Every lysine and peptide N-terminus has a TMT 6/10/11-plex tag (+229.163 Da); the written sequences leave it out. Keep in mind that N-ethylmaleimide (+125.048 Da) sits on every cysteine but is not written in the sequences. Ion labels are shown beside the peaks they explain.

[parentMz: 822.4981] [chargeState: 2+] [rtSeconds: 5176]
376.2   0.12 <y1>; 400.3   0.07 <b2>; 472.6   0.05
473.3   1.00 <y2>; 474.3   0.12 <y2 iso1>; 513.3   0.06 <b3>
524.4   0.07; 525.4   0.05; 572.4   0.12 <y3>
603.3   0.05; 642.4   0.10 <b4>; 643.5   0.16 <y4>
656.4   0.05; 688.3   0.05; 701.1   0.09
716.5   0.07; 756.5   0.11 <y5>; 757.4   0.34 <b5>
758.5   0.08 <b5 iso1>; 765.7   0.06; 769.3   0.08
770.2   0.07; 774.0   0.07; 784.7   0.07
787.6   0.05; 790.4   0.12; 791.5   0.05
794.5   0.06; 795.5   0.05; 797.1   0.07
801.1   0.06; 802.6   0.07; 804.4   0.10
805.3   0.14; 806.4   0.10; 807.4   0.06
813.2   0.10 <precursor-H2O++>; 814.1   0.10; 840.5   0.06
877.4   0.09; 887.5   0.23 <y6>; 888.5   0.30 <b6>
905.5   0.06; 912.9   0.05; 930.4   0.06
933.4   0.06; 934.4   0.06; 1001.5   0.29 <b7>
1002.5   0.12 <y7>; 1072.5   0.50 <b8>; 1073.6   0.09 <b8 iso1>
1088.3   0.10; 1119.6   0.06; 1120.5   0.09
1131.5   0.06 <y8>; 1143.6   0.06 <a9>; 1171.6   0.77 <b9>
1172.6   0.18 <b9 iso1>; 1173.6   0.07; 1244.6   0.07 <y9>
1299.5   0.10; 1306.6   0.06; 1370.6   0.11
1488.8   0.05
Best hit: AVIEDMLAVPK (secure)
Modified residues: only the fixed ones | Monoisotopic mass: 1642.9734 Da | Intensity explained: 63% | Bonds covered: 9 of 10 | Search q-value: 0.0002 | Stretches of unproven order: A1-V2

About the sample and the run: The sample under study is from Mus musculus. Proteins were digested with trypsin. Instrument: LTQ Orbitrap Velos; fragmentation: CID. The fragment scans are low resolution (about ±0.5 m/z).